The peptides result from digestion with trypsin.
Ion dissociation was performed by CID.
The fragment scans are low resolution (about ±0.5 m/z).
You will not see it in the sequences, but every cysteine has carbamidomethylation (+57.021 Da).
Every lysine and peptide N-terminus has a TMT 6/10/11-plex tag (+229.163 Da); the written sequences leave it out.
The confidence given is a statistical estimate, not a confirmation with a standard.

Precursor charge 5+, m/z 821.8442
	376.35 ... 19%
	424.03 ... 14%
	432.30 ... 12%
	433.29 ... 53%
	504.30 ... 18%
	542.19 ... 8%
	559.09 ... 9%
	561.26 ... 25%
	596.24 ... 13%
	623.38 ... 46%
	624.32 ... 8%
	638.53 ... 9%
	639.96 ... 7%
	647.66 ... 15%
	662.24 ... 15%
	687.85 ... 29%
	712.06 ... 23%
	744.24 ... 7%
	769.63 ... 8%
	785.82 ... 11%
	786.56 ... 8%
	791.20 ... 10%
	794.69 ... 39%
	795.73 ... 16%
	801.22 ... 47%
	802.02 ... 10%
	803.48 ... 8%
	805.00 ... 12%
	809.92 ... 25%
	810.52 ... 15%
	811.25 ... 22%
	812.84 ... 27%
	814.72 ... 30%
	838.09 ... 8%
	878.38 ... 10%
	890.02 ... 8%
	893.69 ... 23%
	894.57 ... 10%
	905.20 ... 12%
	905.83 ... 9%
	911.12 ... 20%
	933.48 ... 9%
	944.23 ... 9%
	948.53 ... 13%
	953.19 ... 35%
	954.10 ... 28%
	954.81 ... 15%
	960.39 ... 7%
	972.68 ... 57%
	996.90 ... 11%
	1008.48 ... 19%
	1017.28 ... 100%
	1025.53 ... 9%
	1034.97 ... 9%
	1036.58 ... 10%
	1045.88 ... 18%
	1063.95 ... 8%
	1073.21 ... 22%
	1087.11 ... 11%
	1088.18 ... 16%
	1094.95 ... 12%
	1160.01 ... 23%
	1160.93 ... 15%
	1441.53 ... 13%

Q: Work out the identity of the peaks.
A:
376.35 → y1 +K
424.03 → y3^2 +IK
1073.21 → y25^3
769.63 → b11^2
1094.95 → b17^2
623.38 → y8^2 or b9^2
687.85 → y9^2 or b10^2
1160.01 → b18^2 or y27^3

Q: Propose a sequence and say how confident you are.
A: QAEAFLNNQEYVLAHTEMPTTLEGAEAAIKK, probability 0.99

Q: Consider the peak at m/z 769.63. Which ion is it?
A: Assignment for m/z 769.63: b11^2, i.e. the first 11 residues (QAEAFLNNQEY), charge 2+.

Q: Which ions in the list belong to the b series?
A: b11 and b17.